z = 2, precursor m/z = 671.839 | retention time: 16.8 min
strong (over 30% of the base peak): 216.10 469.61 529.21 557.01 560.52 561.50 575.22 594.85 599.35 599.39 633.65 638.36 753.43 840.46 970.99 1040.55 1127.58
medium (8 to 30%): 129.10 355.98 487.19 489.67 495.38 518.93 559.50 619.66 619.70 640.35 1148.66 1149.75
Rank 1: SQSEASISQHLR (confidence 90%)
Elemental formula: C54H91N19O21 | Explained intensity: 28% | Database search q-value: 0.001 | Source protein: Uncharacterized protein (SS50377_13697, V6LNY4) | Location: 368-379 | Observed mass: 1341.663 Da | Residues the ladder does not order: S1-Q2, E4-A5, S8-R12
Interpreted peaks: 216.10 = b2, 640.35 = y5, 753.43 = y6, 840.46 = y7, 1040.55 = y9, 1127.58 = y10

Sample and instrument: The sample was prepared from Spironucleus salmonicida. Recorded for this sample: extract: native anti-HA co-immunoprecipitation eluate. The protease used was trypsin. MS/MS acquired on Orbitrap Fusion Lumos.